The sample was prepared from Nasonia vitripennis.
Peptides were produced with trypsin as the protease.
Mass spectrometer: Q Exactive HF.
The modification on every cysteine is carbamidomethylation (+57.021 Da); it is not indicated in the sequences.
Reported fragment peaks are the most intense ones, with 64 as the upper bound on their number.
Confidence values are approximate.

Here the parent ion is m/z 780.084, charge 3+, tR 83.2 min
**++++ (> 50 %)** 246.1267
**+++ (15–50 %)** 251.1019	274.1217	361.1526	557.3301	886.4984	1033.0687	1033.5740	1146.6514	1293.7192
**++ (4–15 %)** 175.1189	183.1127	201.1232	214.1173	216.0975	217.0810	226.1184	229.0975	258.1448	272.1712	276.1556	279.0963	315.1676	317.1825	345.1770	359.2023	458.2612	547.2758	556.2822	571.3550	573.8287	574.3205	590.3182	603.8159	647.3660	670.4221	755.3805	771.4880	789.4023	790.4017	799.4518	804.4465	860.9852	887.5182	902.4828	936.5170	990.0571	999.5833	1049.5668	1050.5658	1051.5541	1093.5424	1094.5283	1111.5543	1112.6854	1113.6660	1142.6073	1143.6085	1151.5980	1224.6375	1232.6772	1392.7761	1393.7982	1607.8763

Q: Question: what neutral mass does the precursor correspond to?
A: Multiplying (m/z − 1.00728) by 3 gives a neutral mass of 2337.230 Da.

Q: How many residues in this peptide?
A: It has 21 residues.

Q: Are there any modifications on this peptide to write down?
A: No, there is none to report.

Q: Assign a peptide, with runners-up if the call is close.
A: CLSSGIISQVFPLHELPALEK
Match confidence: 99%

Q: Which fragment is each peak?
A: 183.1127: internal-LS-H2O; 201.1232: internal-LS; 216.0975: internal-SQ; 246.1267: a2; 258.1448: y2-H2O; 274.1217: b2; 276.1556: y2; 315.1676: internal-SQV; 345.1770: internal-LSSG; 361.1526: b3; 557.3301: y5; 573.8287: y10^2+; 647.3660: y11^2+; 799.4518: y7; 804.4465: y14^2+; 860.9852: y15^2+; 936.5170: y8; 1033.0687: y19^2+; 1033.5740: y19^2+ M+1; 1146.6514: y10; 1293.7192: y11; 1392.7761: y12; 1607.8763: y14
Probable co-eluting peptide: FARPPDAPTASILIDSIVLSPR, 3+, precursor 779.44. Ions: 175.1189: y1; 272.1712: y2; 359.2023: y3; 571.3550: y5; 755.3805: b7; 886.4984: y8; 999.5833: y9; 1111.5543: b11; 1224.6375: b12